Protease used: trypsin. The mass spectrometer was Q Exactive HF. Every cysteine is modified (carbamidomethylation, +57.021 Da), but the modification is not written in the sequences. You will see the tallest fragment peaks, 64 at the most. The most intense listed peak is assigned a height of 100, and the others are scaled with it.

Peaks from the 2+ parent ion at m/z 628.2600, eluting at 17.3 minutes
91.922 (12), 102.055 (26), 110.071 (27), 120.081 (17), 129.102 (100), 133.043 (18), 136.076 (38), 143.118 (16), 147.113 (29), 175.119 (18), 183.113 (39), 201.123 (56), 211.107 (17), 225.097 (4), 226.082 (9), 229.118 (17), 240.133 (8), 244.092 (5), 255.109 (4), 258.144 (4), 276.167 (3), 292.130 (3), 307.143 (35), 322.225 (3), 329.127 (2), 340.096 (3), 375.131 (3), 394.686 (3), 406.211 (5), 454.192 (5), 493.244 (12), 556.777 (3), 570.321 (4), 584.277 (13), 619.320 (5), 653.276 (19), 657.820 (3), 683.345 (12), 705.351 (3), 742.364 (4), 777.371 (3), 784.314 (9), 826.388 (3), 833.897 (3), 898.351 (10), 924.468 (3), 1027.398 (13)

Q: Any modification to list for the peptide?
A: No reportable modification.

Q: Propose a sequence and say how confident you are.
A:
* EVENMCSVCK | high, 99%

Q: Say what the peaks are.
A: {"a(1)": 102.055, "y(1)-18": 129.102, "immonium C(cam)": 133.043, "y(1)": 147.113, "a(2)": 201.123, "b(2)-18": 211.107, "b(2)": 229.118, "y(2)": 307.143, "ENM internal": 375.131, "y(3)": 406.211, "b(4)-18": 454.192, "y(4)": 493.244, "y(5)": 653.276, "y(6)": 784.314, "y(7)": 898.351, "y(8)": 1027.398}

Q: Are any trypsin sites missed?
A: There are none.

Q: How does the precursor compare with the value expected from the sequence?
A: theoretical_mz=628.2594; error=+0.9 ppm.

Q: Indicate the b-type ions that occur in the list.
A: b2.

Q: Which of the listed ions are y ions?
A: y1, y2, y3, y4, y5, y6, y7 and y8.